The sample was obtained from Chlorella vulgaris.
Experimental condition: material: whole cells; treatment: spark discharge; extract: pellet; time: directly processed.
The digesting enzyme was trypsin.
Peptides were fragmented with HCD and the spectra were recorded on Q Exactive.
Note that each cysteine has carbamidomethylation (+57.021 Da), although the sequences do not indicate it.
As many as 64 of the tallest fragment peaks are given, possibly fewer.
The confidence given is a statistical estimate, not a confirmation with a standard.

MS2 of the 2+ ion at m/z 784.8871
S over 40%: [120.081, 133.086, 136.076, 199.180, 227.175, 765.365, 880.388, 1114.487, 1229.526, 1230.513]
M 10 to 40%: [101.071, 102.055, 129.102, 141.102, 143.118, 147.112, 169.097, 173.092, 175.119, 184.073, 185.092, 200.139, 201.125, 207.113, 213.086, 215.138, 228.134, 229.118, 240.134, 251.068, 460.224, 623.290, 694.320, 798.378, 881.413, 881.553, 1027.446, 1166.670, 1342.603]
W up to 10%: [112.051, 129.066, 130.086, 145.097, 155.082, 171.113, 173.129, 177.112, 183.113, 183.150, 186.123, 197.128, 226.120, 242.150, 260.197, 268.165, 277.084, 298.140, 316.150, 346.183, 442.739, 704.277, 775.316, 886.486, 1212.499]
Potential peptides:
#1 LLIDSFDAAYNGNR, probability 0.99
Modifications: none
Precursor mass error: -2.2 ppm
Matched intensity: 51%
Bonds covered: 11 of 13
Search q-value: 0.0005
Protein: NodB homology domain-containing protein (D9Q98_009940, A0A9D4YSN3)
Order taken from the database: G12-N13
Identified fragments: a2 at 199.180; b2 at 227.175; y11 at 1229.526; Imm-F at 120.081; Imm-Y at 136.076; y7 at 765.365; y10 at 1114.487; y8 at 880.388; y12 at 1342.603; y5 at 623.290; int(ID-CO) at 201.125; y9 at 1027.446; y6 at 694.320; y1 at 175.119; int(ID) at 229.118; y4 at 460.224; int(IDS-H2O) at 298.140; y3 at 346.183; int(IDS) at 316.150; y11-NH3 at 1212.499